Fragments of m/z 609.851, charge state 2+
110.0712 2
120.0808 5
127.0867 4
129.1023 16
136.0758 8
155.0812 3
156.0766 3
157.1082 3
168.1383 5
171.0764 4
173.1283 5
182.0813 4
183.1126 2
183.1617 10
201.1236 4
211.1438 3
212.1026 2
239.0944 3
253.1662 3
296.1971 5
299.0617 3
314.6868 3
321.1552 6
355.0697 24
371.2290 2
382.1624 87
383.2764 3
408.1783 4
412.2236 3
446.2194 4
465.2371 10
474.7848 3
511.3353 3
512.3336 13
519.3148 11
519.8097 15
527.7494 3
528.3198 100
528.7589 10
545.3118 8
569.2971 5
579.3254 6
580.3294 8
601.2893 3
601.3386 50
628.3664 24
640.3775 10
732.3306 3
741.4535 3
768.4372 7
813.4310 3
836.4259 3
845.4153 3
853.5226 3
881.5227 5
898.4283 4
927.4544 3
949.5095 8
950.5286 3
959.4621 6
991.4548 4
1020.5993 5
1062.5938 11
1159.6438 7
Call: RLIQEQLRY 0.85; RLLQEQLRY 0.15
The sequence fits with Ile and with Leu.
Modified residues: none
Formula: C54H91N17O15
Theoretical neutral mass: 1217.6881 Da
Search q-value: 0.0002
Observed mass: 1217.687 Da
Peaks accounted for for the leading candidate: y1 (182.0813) | y4 (579.3254) | y6 (836.4259) | y7 (949.5095) | y8 (1062.5938) | b3 (383.2764) | b4 (511.3353) | b5 (640.3775) | b6 (768.4372) | b7 (881.5227) | b8²⁺ (519.3148) | y2-NH3 (321.1552) | b2-NH3 (253.1662) | b8-NH3 (1020.5993) | a7 (853.5226) | precursor-NH3²⁺ (601.3386) | immonium Y (136.0758)

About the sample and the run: Species: Homo sapiens. The sample: extract: HLA-I bound peptides (immunoprecipitation). Take into account that no protease digestion was applied to these peptides. Instrument: Orbitrap Fusion Lumos, HCD.